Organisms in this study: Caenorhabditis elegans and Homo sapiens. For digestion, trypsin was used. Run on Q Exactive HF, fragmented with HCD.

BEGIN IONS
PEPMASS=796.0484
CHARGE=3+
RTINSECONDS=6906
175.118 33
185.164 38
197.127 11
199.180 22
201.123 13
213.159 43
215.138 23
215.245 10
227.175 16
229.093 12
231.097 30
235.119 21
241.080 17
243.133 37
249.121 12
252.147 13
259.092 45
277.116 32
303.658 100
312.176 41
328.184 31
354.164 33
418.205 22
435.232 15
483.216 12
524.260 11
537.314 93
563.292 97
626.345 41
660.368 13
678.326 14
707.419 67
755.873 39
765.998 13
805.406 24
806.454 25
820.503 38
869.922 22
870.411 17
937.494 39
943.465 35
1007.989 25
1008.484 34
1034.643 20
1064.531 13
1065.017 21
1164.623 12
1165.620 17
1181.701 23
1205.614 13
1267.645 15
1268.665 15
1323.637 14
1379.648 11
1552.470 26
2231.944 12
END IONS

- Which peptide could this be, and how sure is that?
  EELEFEVPFRDLGFN[+0.9840]GAPYR
Probability: 99%

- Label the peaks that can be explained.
  175.12 y1 | 435.23 y3 | 563.29 y5 | 678.33 y6 | 755.87 y13(2+) | 805.41 y14(2+) | 869.92 y15(2+) | 943.47 y16(2+) | 1007.99 y17(2+) | 1064.53 y18(2+) | 259.09 b2 | 418.21 y3-17 | 241.08 b2-18 | 354.16 b3-18 | 483.22 b4-18 | 231.10 a2 | 1008.48 y17(2+) 13C

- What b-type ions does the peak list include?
  b2.

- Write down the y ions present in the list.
  y1, y3, y5, y6, y13, y14, y15, y16, y17 and y18.

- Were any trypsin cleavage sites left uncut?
  The peptide has 1, after R10.